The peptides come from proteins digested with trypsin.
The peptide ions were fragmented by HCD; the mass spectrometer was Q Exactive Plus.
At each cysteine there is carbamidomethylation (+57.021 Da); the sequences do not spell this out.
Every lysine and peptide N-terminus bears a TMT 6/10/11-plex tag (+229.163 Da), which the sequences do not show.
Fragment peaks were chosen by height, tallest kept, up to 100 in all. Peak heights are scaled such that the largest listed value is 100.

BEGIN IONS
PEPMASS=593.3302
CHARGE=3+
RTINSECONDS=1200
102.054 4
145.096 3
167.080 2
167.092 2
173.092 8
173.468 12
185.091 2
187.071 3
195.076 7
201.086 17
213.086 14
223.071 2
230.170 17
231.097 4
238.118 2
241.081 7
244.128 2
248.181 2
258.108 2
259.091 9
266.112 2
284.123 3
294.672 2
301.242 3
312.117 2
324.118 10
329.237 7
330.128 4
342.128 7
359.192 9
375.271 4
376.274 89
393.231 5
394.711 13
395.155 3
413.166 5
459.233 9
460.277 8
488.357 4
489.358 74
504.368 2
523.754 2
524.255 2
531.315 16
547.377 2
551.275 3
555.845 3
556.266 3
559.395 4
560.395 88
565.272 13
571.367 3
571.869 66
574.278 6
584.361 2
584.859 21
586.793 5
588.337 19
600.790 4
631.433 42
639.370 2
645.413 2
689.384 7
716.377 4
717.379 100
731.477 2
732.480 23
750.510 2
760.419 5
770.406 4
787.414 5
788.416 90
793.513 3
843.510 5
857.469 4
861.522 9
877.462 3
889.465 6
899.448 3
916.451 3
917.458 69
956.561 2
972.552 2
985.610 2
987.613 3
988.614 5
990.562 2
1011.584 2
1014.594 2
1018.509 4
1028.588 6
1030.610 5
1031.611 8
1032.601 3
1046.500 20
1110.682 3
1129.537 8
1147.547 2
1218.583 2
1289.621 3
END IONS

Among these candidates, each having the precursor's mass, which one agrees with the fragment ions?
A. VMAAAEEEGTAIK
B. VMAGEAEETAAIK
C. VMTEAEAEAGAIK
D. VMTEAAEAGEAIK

Candidate B: VMAGEAEETAAIK. Match counts for b and y ions: 8 for A, 18 for B, 7 for C and 7 for D.

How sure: confident, 99%
Annotated peaks:
717.379	b5
788.416	b6
376.274	y1
560.395	y3
489.358	y2
917.458	b7
631.433	y4
732.480	y5
1046.500	b8
588.337	b4
201.086	internal-EA
230.170	whole tag
531.315	b3
213.086	internal-ET-H2O
259.091	internal-EE
861.522	y6
460.277	b2
173.092	internal-TA
1129.537	b9-H2O
329.237	b1
689.384	a5
241.081	internal-EE-H2O
889.465	a7
760.419	a6
843.510	y6-H2O
770.406	b6-H2O
330.128	internal-EAE
102.054	immonium E
1018.509	a8
231.097	internal-ET
145.096	internal-TA-CO
187.071	internal-GE
1289.621	b11
301.242	a1
899.448	b7-H2O
1147.547	b9
258.108	internal-AGE
312.117	internal-EAE-H2O
1218.583	b10
990.562	y7
244.128	internal-TAA
972.552	y7-H2O